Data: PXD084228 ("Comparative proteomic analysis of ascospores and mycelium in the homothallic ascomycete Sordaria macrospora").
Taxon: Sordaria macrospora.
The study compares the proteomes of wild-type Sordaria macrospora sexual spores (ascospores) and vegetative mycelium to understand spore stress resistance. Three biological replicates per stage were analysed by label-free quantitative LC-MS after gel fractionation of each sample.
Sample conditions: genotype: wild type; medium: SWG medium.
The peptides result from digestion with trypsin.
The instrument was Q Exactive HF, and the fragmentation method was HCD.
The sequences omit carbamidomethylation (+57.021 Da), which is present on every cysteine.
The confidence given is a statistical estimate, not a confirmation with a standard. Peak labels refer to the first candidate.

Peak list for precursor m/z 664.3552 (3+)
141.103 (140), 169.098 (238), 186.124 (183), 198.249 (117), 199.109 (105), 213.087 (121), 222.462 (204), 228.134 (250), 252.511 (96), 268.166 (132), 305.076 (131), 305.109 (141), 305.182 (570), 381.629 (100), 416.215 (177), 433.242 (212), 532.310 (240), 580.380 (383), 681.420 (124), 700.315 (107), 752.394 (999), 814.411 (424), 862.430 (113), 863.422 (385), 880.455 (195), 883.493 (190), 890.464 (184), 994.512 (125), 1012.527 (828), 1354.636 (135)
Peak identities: {"y7": 752.394, "b10": 1012.527, "y3": 305.182, "y8-17": 863.422, "b6": 580.380, "internal VQ": 228.134, "y5": 532.310, "internal PA": 169.098, "y4": 433.242, "y8": 880.455, "b9": 883.493, "y2-18": 186.124, "y4-17": 416.215, "internal PA-28": 141.103, "internal PAV": 268.166, "b10-18": 994.512, "b7": 681.420, "y8-18": 862.430}
Top hit: KALPAVTSDEVQGYVQTGK (prob. 0.99)
PTMs: none
Formula: C87H143N23O30
Mass error: +3.3 ppm
Matched intensity: 75%
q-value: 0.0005
Taxon: Sordaria macrospora
Measured neutral mass: 1990.044 Da
Stretches of unproven order: K1-V6, S8-D9, G13-Y14, T17-K19